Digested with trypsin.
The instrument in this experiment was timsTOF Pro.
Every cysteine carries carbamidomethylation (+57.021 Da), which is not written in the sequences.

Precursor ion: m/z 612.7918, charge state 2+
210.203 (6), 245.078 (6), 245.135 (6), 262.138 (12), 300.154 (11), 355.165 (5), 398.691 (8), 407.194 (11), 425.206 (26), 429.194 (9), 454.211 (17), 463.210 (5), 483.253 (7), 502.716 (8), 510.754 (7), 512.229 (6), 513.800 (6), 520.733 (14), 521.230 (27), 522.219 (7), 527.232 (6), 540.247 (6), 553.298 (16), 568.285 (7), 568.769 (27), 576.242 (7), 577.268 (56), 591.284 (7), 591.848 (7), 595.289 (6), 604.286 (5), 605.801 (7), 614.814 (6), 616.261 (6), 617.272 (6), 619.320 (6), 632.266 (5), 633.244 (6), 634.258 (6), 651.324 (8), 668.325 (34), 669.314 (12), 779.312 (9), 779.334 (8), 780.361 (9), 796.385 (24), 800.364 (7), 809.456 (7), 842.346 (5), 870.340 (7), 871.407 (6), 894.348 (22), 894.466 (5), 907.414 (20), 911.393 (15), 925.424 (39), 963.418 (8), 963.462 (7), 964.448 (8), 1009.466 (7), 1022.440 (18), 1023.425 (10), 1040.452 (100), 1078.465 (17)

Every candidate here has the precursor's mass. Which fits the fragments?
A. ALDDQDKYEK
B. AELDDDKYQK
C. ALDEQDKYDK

Result: C, ALDEQDKYDK.

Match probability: 99%
Interpreted peaks: internal-DE (245.078); y2 (262.138); b3 (300.154); y6(2+) (398.691); y3-18 (407.194); y3 (425.206); b4 (429.194); y7-18(2+) (454.211); y7(2+) (463.210); y8(2+) (520.733); internal-DKYD (522.219); y4 (553.298); y9-17(2+) (568.769); y9(2+) (577.268); precursor-17(2+) (604.286); y5 (668.325); y6 (796.385); b7 (800.364); y7-18 (907.414); y7 (925.424); y8-18 (1022.440); y8-17 (1023.425); y8 (1040.452); b9 (1078.465)